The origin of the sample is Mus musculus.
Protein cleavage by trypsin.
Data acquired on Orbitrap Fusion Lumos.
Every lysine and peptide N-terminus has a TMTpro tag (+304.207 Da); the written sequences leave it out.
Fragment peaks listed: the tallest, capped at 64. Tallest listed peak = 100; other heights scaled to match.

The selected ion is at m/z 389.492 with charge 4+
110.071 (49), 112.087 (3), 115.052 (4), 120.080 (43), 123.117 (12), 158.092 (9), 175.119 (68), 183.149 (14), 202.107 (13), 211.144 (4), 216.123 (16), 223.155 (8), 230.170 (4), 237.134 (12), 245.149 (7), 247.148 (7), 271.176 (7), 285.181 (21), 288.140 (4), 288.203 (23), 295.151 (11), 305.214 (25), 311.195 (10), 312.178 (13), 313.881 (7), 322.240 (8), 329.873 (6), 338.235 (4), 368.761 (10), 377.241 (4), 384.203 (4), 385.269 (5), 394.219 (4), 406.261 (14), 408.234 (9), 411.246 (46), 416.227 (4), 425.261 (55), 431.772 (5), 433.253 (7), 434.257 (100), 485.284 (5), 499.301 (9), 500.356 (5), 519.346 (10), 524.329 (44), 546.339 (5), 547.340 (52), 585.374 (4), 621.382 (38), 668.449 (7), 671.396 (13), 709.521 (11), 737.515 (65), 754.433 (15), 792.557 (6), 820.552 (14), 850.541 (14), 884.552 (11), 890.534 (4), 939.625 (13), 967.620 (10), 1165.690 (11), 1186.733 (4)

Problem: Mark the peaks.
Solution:
* 175.119 = y1 +R
* 288.203 = y2 +L
* 425.261 = y3 +H
* 524.329 = y4 +V
* 671.396 = y5 +F
* 737.515 = b1 +K
* 884.552 = b2 +M[Oxidation]
* 158.092 = y1-NH3
* 271.176 = y2-NH3
* 408.234 = y3-NH3
* 754.433 = y6-CH4SO
* 820.552 = b2-CH4SO
* 967.620 = b3-CH4SO
* 709.521 = a1
* 384.203 = internal FVH
* 110.071 = imm. H
* 112.087 = imm. R-NH3
* 120.080 = imm. F
* 305.214 = cleaved tag

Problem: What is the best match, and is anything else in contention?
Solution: KM[Oxidation]FVHLR
Probability: 0.99

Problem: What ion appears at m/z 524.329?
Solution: That peak, m/z 524.329, is y4: the last 4 residues (VHLR), charge 1+.

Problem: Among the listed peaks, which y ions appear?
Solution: y1, y2, y3, y4 and y5.

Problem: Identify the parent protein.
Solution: Complement component C9 (C9, P06683), residues 290 to 296.